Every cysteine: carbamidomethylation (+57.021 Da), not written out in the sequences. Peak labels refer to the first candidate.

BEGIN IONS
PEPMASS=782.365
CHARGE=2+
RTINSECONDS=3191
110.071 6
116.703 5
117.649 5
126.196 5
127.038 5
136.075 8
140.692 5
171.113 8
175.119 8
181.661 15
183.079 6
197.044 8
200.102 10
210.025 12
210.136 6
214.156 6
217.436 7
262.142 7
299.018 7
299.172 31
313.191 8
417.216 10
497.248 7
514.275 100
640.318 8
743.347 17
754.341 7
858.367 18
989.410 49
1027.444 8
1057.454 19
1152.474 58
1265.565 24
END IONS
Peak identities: 175.119 = y1 +R, 417.216 = y3 +QN, 514.275 = y4 +P, 743.347 = y6 +ND, 858.367 = y7 +D, 989.410 = y8 +M, 1152.474 = y9 +Y, 1265.565 = y10 +L, 171.113 = b2 +VA, 299.172 = b3 +Q, 497.248 = y4-NH3, 200.102 = AQ internal, 136.075 = imm. Y
Peptide: VAQLYMDNDPQNR
Confidence in the match: very strong, 99%
Chemical formula: C65H102N20O23S; Backbone bonds with an ion: 9 of 12; Protein: ESX conserved component EccC2. ESX-2 type VII secretion system protein. Possible membrane protein (eccC2, O05450); Location: 1346-1358; Taxon: Mycobacterium tuberculosis

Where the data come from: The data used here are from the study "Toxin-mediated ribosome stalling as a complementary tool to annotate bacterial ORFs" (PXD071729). Species sampled: Mycobacterium tuberculosis H37Rv. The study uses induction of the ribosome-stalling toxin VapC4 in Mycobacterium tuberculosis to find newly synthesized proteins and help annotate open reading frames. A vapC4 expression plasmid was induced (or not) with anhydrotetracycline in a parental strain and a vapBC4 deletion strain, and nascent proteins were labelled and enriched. Cleavage enzyme: trypsin. The data come from Orbitrap Eclipse.